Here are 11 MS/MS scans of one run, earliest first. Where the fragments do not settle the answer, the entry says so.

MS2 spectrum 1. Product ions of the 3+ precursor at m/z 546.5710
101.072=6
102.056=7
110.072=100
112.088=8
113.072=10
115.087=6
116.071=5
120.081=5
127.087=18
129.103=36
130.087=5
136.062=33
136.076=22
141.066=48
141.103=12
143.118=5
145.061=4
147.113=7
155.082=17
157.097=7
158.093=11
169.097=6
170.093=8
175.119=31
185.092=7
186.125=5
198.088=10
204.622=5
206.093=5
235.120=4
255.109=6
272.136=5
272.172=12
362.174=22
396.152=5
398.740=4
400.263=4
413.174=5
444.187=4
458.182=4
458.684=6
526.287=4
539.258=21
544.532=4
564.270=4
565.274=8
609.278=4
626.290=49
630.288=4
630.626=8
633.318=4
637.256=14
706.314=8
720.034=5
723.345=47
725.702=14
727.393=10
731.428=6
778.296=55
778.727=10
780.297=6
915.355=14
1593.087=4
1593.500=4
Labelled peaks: no ion series assigned
Match: unidentified

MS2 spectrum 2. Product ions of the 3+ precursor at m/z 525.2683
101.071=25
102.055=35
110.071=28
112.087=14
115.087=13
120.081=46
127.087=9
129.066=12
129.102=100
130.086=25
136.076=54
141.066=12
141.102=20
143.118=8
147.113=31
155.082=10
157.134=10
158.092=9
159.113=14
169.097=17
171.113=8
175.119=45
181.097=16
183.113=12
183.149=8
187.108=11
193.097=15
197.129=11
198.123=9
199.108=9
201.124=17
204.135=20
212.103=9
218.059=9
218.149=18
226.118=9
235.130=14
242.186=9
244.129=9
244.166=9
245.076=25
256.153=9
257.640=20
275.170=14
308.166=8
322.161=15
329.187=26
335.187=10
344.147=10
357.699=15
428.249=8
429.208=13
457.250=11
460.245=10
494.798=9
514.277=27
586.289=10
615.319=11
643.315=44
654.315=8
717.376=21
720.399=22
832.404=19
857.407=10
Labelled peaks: [(147.113, "y1"), (218.149, "y2"), (159.113, "y3++"), (717.376, "y7"), (832.404, "y8"), (514.277, "b4"), (257.640, "b4++"), (643.315, "b5"), (322.161, "b5++"), (857.407, "b7"), (429.208, "b7++"), (129.102, "y1-H2O"), (130.086, "y1-NH3"), (201.124, "y2-NH3"), (428.249, "y4-H2O"), (615.319, "a5"), (344.147, "internal DEV"), (102.055, "imm(E)"), (112.087, "imm(R-NH3)")]
Match: [+57.0215]-RKGDEVDGVDEVAK
Probability correct: 60%
Alternatives: RK[+57.0215]GDEVDGVDEVAK (prob. 10%)
Localization is not certain.

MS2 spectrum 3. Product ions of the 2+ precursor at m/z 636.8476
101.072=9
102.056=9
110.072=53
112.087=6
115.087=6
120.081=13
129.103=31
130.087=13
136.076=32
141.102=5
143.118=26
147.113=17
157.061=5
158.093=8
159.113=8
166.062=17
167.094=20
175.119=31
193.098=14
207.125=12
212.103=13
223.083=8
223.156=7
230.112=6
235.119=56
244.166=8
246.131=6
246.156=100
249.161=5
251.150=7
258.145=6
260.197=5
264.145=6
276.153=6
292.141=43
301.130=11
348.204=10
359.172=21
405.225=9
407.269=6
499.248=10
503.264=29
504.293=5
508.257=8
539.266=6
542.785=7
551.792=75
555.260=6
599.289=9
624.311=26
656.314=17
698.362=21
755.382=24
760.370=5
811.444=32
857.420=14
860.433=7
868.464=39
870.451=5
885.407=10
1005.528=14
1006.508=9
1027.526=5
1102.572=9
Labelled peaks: [(175.119, "y1"), (246.156, "y2"), (555.260, "y4"), (656.314, "y5"), (755.382, "y6"), (868.464, "y7"), (1005.528, "y8"), (503.264, "y8++"), (1102.572, "y9"), (551.792, "y9++"), (405.225, "b4"), (1027.526, "b9"), (158.093, "y1-NH3"), (542.785, "y9-H2O++"), (143.118, "a2"), (207.125, "internal PH-CO"), (223.156, "internal HL-CO"), (235.119, "internal PH"), (251.150, "internal HL"), (348.204, "internal IPH"), (110.072, "imm(H)"), (112.087, "imm(R-NH3)")]
Match: GIPHLVTH[+57.0215]DAR
Probability correct: 60%
Alternatives: GIPHLVTHD[+57.0215]AR (prob. 10%)
Localization is not certain.

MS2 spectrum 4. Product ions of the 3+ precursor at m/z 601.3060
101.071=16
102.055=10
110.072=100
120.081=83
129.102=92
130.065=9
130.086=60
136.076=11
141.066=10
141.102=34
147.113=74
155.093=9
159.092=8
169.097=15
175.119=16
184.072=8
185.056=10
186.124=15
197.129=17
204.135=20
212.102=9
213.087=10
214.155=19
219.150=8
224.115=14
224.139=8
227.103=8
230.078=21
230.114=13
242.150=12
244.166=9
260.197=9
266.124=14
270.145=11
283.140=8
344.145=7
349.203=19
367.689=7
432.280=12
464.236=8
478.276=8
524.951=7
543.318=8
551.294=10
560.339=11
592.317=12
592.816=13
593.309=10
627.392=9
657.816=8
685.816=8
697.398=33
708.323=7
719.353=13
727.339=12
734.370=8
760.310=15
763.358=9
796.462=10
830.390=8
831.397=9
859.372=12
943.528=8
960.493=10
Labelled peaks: [(147.113, "y1"), (260.197, "y2"), (432.280, "y4"), (560.339, "y5"), (697.398, "y6"), (349.203, "y6++"), (796.462, "y7"), (943.528, "y8"), (524.951, "y13+++"), (230.078, "b2"), (760.310, "b6"), (859.372, "b7"), (685.816, "b11++"), (129.102, "y1-H2O"), (130.086, "y1-NH3"), (543.318, "y5-NH3"), (727.339, "b12-H2O++"), (763.358, "b13-NH3++"), (212.102, "internal QT-H2O"), (230.114, "internal QT"), (266.124, "internal HQ"), (344.145, "internal EDV"), (101.071, "imm(Q)"), (102.055, "imm(E)"), (110.072, "imm(H)"), (120.081, "imm(F)")]
Match: NDTK[+57.0215]EDVFVHQTAIK
Probability correct: 40%
Alternatives: NDTKE[+57.0215]DVFVHQTAIK (prob. 15%); NDTKED[+57.0215]VFVHQTAIK (prob. 15%)
Localization is not certain.

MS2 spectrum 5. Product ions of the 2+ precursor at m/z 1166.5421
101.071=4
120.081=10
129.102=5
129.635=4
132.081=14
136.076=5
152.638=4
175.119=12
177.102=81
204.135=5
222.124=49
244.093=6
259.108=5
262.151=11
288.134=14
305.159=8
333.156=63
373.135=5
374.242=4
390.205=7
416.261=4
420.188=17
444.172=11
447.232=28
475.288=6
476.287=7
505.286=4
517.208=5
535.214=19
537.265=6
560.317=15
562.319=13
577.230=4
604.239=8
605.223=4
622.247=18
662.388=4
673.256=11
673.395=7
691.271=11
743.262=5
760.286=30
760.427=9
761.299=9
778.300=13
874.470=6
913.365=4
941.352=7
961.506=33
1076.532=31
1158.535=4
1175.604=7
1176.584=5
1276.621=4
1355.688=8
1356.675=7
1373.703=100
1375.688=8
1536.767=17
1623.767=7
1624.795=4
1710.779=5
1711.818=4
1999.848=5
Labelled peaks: [(175.119, "y1"), (262.151, "y2"), (390.205, "y3"), (447.232, "y4"), (560.317, "y5"), (673.395, "y6"), (760.427, "y7"), (874.470, "y8"), (961.506, "y9"), (1076.532, "y10"), (1175.604, "y11"), (1373.703, "y13"), (1536.767, "y14"), (333.156, "b2"), (420.188, "b3"), (535.214, "b4"), (622.247, "b5"), (1355.688, "y13-H2O"), (1356.675, "y13-NH3"), (517.208, "b4-H2O"), (604.239, "b5-H2O"), (605.223, "b5-NH3"), (691.271, "b6-H2O"), (778.300, "b7-H2O"), (177.102, "a1"), (305.159, "a2"), (101.071, "imm(Q)"), (120.081, "imm(F)"), (136.076, "imm(Y)")]
Match: [+57.0215]-FQSDSSSYPTVDSNSLLGQSR
Probability correct: 75%
Alternatives: n/a

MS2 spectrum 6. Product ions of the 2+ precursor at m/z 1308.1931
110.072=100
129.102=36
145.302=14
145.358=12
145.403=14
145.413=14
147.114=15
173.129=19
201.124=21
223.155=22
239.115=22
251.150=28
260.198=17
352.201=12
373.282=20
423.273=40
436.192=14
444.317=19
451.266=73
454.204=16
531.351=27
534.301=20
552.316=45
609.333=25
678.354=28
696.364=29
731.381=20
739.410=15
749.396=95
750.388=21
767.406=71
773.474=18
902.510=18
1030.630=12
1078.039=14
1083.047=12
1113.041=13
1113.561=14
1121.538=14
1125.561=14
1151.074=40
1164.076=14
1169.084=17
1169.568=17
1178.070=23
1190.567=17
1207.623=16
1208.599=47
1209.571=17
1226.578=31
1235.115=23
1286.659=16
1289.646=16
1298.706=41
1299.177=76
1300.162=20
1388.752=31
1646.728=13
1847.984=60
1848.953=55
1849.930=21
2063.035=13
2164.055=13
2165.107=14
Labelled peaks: [(147.114, "y1"), (260.198, "y2"), (373.282, "y3"), (444.317, "y4"), (531.351, "y5"), (773.474, "y7"), (902.510, "y8"), (1030.630, "y9"), (1388.752, "y12"), (1847.984, "y17"), (2063.035, "y20"), (1151.074, "y22++"), (1207.623, "y23++"), (201.124, "b2"), (451.266, "b4"), (552.316, "b5"), (609.333, "b6"), (696.364, "b7"), (767.406, "b8"), (1125.561, "b12"), (1226.578, "b13"), (1121.538, "b22++"), (129.102, "y1-H2O"), (534.301, "b5-H2O"), (678.354, "b7-H2O"), (749.396, "b8-H2O"), (1208.599, "b13-H2O"), (1113.041, "b22-NH3++"), (1169.084, "b23-H2O++"), (1169.568, "b23-NH3++"), (173.129, "a2"), (423.273, "a4"), (739.410, "a8"), (1298.706, "parent-H2O++"), (1299.177, "parent-NH3++"), (223.155, "internal LH-CO"), (239.115, "internal HT"), (251.150, "internal LH"), (110.072, "imm(H)")]
Match: TVLHTGSAPSSSTPFNKEELSAILK picked at isotope +1
Probability correct: 80%
Alternatives: TVLHTGSAPSSSTPFN[+0.9840]KEELSAILK (prob. 20%)
Deamidation and a 13C precursor both add about 1 Da.

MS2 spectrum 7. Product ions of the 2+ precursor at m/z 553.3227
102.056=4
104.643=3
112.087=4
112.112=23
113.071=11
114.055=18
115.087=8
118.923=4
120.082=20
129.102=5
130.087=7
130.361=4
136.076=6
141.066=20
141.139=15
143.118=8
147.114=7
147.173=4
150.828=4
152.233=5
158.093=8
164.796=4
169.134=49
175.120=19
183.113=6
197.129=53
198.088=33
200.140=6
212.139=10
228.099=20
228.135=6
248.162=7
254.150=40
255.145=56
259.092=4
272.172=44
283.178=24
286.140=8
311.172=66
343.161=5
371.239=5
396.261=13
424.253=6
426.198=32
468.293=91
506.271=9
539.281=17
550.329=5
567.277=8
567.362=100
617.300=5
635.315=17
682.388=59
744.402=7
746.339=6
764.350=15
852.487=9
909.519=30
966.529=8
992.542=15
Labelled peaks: [(175.120, "y1"), (272.172, "y2"), (371.239, "y3"), (468.293, "y4"), (567.362, "y5"), (682.388, "y6"), (852.487, "y8"), (909.519, "y9"), (966.529, "y10"), (197.129, "b2"), (254.150, "b3"), (311.172, "b4"), (424.253, "b5"), (539.281, "b6"), (158.093, "y1-NH3"), (255.145, "y2-NH3"), (550.329, "y5-NH3"), (112.112, "a1"), (169.134, "a2"), (283.178, "a4"), (396.261, "a5"), (228.135, "internal GGI"), (286.140, "internal GID"), (343.161, "internal GGID"), (112.087, "imm(R-NH3)")]
Match: [+26.0157]-IGGGIDVPVPR
Probability correct: 90%
Alternatives: n/a
Modifications: an acetaldehyde adduct on the N-terminus; Share of listed intensity explained: 68%; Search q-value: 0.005

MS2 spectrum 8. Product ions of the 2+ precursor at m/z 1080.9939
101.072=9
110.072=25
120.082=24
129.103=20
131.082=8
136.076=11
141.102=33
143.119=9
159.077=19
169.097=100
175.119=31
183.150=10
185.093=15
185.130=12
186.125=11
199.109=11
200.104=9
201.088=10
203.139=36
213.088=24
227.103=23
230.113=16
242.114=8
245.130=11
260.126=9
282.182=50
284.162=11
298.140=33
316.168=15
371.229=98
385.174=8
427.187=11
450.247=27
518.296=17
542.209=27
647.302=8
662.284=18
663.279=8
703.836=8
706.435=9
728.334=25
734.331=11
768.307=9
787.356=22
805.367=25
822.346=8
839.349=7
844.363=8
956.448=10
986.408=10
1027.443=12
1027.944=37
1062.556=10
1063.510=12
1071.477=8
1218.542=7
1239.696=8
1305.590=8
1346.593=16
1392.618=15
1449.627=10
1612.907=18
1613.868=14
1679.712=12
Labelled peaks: [(203.139, "y2"), (371.229, "y4"), (518.296, "y5"), (159.077, "b1"), (647.302, "b6"), (734.331, "b7"), (805.367, "b8"), (1346.593, "b13"), (822.346, "b16++"), (185.130, "y2-H2O"), (385.174, "b3-NH3"), (787.356, "b8-H2O"), (1027.944, "b20-NH3++"), (131.082, "a1"), (230.113, "internal ASA"), (282.182, "internal PAL"), (298.140, "internal PEA"), (316.168, "internal AFP"), (542.209, "internal PDVDD"), (120.082, "imm(F)")]
Match: [+57.0215]-TDKSSASAPDVDDPEAFPALA
Probability correct: 35%
Alternatives: n/a

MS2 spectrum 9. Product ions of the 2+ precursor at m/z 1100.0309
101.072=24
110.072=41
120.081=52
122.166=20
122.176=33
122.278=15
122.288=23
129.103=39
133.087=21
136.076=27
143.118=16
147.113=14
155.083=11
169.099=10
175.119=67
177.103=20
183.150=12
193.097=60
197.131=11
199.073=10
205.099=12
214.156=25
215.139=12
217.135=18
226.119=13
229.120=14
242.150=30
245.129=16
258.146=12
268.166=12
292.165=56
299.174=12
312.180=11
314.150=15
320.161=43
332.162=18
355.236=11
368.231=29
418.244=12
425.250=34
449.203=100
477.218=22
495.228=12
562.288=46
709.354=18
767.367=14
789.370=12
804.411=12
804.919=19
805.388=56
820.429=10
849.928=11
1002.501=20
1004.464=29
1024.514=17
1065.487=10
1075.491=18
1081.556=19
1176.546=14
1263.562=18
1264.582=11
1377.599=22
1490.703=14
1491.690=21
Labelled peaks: [(175.119, "y1"), (312.180, "y2"), (789.370, "y7"), (1004.464, "y10"), (1075.491, "y11"), (1176.546, "y12"), (1263.562, "y13"), (1377.599, "y14"), (1490.703, "y15"), (320.161, "b2"), (449.203, "b3"), (562.288, "b4"), (709.354, "b5"), (193.097, "a1"), (292.165, "a2"), (229.120, "internal VE"), (110.072, "imm(H)"), (120.081, "imm(F)"), (136.076, "imm(Y)")]
Match: [+57.0215]-YVELFLNSTAGASGGAYEHR
Probability correct: 70%
Alternatives: n/a

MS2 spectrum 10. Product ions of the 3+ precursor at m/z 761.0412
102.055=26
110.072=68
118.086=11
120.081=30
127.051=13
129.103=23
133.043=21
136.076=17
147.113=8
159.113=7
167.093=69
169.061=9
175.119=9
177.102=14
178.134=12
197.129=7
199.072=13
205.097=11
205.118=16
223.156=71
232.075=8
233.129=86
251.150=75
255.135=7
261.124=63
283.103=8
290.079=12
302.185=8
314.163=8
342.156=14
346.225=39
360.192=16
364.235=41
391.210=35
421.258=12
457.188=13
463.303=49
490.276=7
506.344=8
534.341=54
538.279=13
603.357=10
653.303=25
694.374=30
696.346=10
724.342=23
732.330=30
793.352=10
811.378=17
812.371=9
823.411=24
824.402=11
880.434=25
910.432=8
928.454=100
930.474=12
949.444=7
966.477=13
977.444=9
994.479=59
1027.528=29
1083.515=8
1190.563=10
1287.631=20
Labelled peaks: [(118.086, "y1"), (205.118, "y2"), (732.330, "y6"), (928.454, "y8"), (1027.528, "y9"), (1287.631, "y11"), (251.150, "b2"), (364.235, "b3"), (463.303, "b4"), (534.341, "b5"), (694.374, "b6"), (823.411, "b7"), (880.434, "b8"), (994.479, "b9"), (346.225, "b3-H2O"), (977.444, "b9-NH3"), (223.156, "a2"), (506.344, "a5"), (966.477, "a9"), (197.129, "internal VP"), (232.075, "internal AC[+57.0215]"), (233.129, "internal PY-CO"), (261.124, "internal PY"), (290.079, "internal C[+57.0215]E"), (314.163, "internal H[+57.0215]F-CO"), (342.156, "internal H[+57.0215]F"), (360.192, "internal PYV"), (391.210, "internal PVH[+57.0215]"), (490.276, "internal VPVH[+57.0215]"), (538.279, "internal PVH[+57.0215]F"), (653.303, "internal PVH[+57.0215]FD"), (724.342, "internal PVH[+57.0215]FDA"), (102.055, "imm(E)"), (110.072, "imm(H)"), (120.081, "imm(F)"), (133.043, "imm(C(cam))"), (136.076, "imm(Y)")]
Match: HIIVAC[+57.0215]EGNPYVPVH[+57.0215]FDASV
Probability correct: 60%
Alternatives: HIIVAC[+57.0215]EGNPYVPVHFD[+57.0215]ASV (prob. 10%)
Localization is not certain.

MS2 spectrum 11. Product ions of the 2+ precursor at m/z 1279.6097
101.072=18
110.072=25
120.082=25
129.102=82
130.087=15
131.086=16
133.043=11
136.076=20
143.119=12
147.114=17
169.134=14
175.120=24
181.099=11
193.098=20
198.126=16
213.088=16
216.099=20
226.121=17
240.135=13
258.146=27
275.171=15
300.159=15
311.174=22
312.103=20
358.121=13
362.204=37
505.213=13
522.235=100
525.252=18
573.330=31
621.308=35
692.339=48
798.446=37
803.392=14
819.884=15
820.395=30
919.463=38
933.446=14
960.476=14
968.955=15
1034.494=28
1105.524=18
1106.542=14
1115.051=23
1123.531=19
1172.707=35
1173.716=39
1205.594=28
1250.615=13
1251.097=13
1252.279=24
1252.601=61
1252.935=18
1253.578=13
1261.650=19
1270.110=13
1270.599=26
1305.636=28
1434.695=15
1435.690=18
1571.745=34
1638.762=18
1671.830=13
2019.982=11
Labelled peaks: [(147.114, "y1"), (1034.494, "y10"), (1305.636, "y13"), (1434.695, "y14"), (1571.745, "y15"), (1123.531, "b9"), (1252.601, "b10"), (129.102, "y1-H2O"), (130.087, "y1-NH3"), (960.476, "y9-NH3"), (1105.524, "b9-H2O"), (1106.542, "b9-NH3"), (1270.110, "parent-H2O++"), (1270.599, "parent-NH3++"), (110.072, "imm(H)"), (133.043, "imm(C(cam))"), (1435.690, "y14 iso1")]
Match: TRDRTC[+57.0215]PVHESPSGIDTSETSPK picked at isotope +1
Probability correct: 60%
Alternatives: n/a

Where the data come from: Species in the dataset: Escherichia coli and Homo sapiens. Sample details: strain: HEK-293; material: cells; method: Q Exactive, data-dependent HCD, unlabeled. Digest: trypsin. Fragmentation was carried out by HCD.